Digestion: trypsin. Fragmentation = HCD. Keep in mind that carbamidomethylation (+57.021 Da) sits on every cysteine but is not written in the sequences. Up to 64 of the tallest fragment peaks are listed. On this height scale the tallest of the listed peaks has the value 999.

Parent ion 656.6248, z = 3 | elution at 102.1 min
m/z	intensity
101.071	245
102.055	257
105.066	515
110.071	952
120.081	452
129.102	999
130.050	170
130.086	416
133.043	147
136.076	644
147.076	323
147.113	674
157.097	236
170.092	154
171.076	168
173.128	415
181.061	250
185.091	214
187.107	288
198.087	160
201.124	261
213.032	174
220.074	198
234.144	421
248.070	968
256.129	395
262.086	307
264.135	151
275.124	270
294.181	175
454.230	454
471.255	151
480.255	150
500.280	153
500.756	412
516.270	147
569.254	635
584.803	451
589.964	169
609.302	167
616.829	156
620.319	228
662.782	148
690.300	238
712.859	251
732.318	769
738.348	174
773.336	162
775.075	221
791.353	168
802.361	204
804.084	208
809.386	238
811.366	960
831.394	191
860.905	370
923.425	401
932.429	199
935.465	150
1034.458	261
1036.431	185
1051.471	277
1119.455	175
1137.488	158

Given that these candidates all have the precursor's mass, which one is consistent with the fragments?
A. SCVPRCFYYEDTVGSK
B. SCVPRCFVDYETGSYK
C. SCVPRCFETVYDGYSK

SCVPRCFETVYDGYSK (C).

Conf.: high, 99%
Assignments: 102.055 (immonium E), 120.081 (immonium F), 129.102 (y1-H2O), 130.086 (y1-NH3), 133.043 (immonium C(cam)), 136.076 (immonium Y), 147.113 (y1), 220.074 (a2), 234.144 (y2), 248.070 (b2), 454.230 (y4), 569.254 (y5), 690.300 (int(PRCFE)), 732.318 (y6), 791.353 (int(PRCFET)), 802.361 (y13-H2O^2), 811.366 (y13^2), 831.394 (y7), 860.905 (y14^2), 932.429 (y8), 1036.431 (b8), 1119.455 (b9-H2O), 1137.488 (b9)